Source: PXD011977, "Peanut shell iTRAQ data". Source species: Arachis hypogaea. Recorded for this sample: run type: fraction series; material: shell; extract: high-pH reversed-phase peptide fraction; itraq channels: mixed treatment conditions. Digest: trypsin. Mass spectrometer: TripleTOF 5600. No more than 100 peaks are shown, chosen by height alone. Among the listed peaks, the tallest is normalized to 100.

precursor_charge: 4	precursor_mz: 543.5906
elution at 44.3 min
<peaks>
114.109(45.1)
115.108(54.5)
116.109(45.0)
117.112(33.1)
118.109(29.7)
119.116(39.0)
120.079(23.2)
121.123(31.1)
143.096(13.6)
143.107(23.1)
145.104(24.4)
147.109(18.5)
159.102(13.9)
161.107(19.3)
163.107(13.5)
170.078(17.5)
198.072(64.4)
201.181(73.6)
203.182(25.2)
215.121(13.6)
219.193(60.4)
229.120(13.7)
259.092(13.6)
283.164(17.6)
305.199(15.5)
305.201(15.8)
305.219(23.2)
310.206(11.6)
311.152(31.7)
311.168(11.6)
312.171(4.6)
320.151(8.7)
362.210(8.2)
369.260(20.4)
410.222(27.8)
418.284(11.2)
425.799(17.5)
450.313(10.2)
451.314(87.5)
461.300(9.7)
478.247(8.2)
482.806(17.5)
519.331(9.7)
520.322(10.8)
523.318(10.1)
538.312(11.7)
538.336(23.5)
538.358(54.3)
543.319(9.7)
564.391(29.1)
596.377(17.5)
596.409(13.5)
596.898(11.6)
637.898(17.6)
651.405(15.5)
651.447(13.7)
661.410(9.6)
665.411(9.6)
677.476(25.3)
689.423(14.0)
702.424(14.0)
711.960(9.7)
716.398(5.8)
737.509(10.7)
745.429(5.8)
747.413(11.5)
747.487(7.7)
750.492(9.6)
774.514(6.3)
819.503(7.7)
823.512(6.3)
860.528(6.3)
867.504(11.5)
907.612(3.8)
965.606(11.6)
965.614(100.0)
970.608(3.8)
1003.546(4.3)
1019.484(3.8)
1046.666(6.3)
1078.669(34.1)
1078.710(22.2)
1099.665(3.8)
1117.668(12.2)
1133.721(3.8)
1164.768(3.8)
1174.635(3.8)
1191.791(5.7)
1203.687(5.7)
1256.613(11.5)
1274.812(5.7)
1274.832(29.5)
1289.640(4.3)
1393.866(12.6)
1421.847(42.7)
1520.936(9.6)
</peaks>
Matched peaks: 451.314 y1; 538.358 y2; 651.447 y3; 750.492 y4; 661.410 y9^2; 737.509 b1; 369.260 b1^2; 425.799 b2^2; 965.614 b3; 1078.710 b4; 1191.791 b5; 596.409 b5^2; 1421.847 b7; 1520.936 b8; 520.322 y2-H2O; 538.336 y7-H2O^2; 1274.832 b6-H2O; 637.898 b6-H2O^2; 702.424 b7-H2O^2; 1393.866 a7; 114.109 reporter ion; 115.108 reporter ion; 116.109 reporter ion; 117.112 reporter ion; 118.109 reporter ion; 119.116 reporter ion
Suggested sequence: [iTRAQ8plex]-K[iTRAQ8plex]LDLLTEVLSK[iTRAQ8plex], probability 0.99
Chemical formula: C78[13C]21H175N22[15N]3O27 | Explained intensity: 42% | Bonds covered: 9 of 10 | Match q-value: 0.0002 | Order not fixed by the main ion series: T6-E7